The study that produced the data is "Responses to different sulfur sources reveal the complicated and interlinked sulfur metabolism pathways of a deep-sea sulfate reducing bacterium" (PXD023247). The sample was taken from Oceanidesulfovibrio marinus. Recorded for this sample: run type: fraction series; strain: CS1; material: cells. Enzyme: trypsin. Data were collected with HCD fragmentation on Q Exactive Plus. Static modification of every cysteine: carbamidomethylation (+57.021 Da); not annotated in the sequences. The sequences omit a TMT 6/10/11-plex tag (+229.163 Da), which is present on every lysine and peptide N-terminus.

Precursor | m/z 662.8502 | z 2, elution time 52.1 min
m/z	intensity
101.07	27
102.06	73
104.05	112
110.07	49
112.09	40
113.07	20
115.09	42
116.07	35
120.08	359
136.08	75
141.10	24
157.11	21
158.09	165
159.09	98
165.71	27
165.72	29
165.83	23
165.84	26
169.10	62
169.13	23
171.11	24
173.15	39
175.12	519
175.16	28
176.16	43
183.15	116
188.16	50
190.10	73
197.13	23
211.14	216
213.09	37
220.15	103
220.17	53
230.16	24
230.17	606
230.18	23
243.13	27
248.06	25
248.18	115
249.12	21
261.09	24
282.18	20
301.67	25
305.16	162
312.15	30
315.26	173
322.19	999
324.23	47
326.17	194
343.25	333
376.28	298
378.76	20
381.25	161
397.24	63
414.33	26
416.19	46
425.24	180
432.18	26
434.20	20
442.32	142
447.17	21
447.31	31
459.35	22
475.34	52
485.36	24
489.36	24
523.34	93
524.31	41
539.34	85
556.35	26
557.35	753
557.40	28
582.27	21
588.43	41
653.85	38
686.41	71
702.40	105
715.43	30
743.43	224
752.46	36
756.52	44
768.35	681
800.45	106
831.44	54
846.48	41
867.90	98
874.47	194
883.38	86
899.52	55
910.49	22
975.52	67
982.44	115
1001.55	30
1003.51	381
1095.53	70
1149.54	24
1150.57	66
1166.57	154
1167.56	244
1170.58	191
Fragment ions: y1 +R at 175.12, y2 +F at 322.19, y4 +ME at 582.27, y5 +W at 768.35, y6 +D at 883.38, y7 +V at 982.44, b1 +L at 343.25, b2 +V at 442.32, b3 +D at 557.35, b4 +W at 743.43, b5 +M at 874.47, b6 +E at 1003.51, b7 +F at 1150.57, y1-H2O at 157.11, y1-NH3 at 158.09, y2-NH3 at 305.16, y3-NH3 at 434.20, b3-H2O at 539.34, a1 at 315.26, a2 at 414.33, a4 at 715.43, a5 at 846.48, a6 at 975.52, p-H2O²⁺ at 653.85, ME internal at 261.09, WME internal at 447.17, E immonium at 102.06, M immonium at 104.05, R-NH3 immonium at 112.09, F immonium at 120.08, W immonium at 159.09, tag ion at 230.17
Possible peptides:
- LVDWMEFR (99%)
PTMs: only the fixed ones
Bonds covered: 7 of 7
From protein: Uncharacterized protein (E8L03_15310, A0ABX6NHV0)
Position in protein: 14-21
Protein's organism: Oceanidesulfovibrio marinus
Order taken from the database: none